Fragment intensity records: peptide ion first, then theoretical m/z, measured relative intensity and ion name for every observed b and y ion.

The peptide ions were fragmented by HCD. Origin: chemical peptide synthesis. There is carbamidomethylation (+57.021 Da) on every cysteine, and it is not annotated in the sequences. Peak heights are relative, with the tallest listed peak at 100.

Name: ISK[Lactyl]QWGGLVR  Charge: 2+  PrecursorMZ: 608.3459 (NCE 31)
(175.119 51) y1
(201.123 63) b2
(274.187 7) y2
(386.703 1) b6^2+
(387.271 2) y3
(401.239 14) b3
(408.230 3) y7^2+
(444.293 22) y4
(501.314 67) y5
(508.288 17) y8^2+
(529.298 6) b4
(551.804 7) y9^2+
(687.394 100) y6
(715.377 4) b5
(772.399 2) b6
(815.452 84) y7
(829.420 1) b7
(942.504 1) b8
(1015.568 32) y8
(1102.600 21) y9

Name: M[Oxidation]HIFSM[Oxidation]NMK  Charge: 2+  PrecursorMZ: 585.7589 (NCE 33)
(147.113 65) y1
(278.153 27) y2
(285.102 100) b2
(392.196 19) y3
(398.186 69) b3
(512.241 41) y8^2+
(545.254 25) b4
(626.264 32) y5
(773.332 97) y6
(886.416 95) y7
(893.364 23) b7

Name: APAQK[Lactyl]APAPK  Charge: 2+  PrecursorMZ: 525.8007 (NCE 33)
(147.113 7) y1
(169.097 37) b2
(240.134 9) b3
(244.166 62) y2
(284.658 2) b5^2+
(315.203 4) y3
(320.177 1) b6^2+
(368.193 8) b4
(368.703 4) b7^2+
(406.237 6) y7^2+
(412.255 37) y4
(441.756 4) y8^2+
(483.293 28) y5
(490.282 100) y9^2+
(568.309 19) b5
(639.346 14) b6
(683.409 34) y6
(736.399 13) b7
(807.436 11) b8
(811.467 27) y7
(882.504 66) y8
(979.557 6) y9

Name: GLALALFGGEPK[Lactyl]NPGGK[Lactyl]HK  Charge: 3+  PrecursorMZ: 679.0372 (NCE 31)
(147.113 16) y1
(171.113 59) b2
(242.150 94) b3
(284.172 17) y2
(348.195 7) y6^2+
(355.234 19) b4
(405.217 1) y7^2+
(426.271 23) b5
(539.355 5) b6
(541.309 7) y4
(553.801 100) y9^2+
(598.331 8) y5
(618.323 1) y10^2+
(646.833 5) y11^2+
(675.344 28) y12^2+
(686.424 1) b7
(695.383 61) y6
(743.445 2) b8
(748.878 32) y13^2+
(776.412 6) b16^2+
(805.420 14) y14^2+
(809.426 25) y7
(840.939 10) y15^2+
(876.470 1) b17^2+
(897.481 5) y16^2+
(929.509 1) b10
(932.999 2) y17^2+
(1009.543 12) y8
(1106.595 54) y9
(1226.678 1) b12
(1235.638 3) y10
(1292.659 4) y11
(1349.681 11) y12
(1496.749 3) y13

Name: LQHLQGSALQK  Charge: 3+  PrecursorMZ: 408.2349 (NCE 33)
(147.113 67) y1
(242.150 25) b2
(246.650 5) b4^2+
(275.171 36) y2
(379.209 100) b3
(388.255 34) y3
(459.293 26) y4
(491.277 13) y9^2+
(492.293 11) b4
(603.346 46) y6
(731.405 14) y7
(835.442 13) b8
(844.489 24) y8